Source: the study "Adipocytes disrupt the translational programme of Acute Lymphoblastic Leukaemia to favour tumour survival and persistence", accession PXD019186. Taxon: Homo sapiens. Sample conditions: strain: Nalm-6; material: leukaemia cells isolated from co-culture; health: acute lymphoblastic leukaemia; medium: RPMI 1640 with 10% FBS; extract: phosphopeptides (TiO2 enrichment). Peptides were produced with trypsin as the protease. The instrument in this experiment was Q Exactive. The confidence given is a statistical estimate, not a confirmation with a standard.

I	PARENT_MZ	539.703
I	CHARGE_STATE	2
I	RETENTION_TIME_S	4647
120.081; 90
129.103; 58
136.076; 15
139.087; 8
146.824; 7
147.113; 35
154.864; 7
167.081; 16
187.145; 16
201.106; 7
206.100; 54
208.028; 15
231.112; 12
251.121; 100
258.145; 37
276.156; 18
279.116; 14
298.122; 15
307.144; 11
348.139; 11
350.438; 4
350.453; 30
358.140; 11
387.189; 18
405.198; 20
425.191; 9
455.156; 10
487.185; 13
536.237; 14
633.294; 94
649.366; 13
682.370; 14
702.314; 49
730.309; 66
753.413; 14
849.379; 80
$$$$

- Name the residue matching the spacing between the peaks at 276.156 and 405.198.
  The difference is 129.042, which corresponds to glutamate (E), residue mass 129.043.

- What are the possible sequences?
  MFS[Phospho]PMEEK
Match confidence: near certain

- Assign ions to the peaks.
  120.08 -> imm(F), 129.10 -> y1-H2O, 147.11 -> y1, 251.12 -> a2, 258.15 -> y2-H2O, 276.16 -> y2, 279.12 -> b2, 348.14 -> b3-H3PO4, 387.19 -> y3-H2O, 405.20 -> y3, 425.19 -> y7-H3PO4++, 487.19 -> internal-PMEE, 536.24 -> y4, 633.29 -> y5, 702.31 -> y6-H3PO4, 849.38 -> y7-H3PO4

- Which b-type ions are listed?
  b2.

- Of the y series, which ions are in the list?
  y1, y2, y3, y4 and y5.

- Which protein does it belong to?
  AF4/FMR2 family member 4 (AFF4, Q9UHB7), residues 692 to 699.

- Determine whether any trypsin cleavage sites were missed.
  There are none.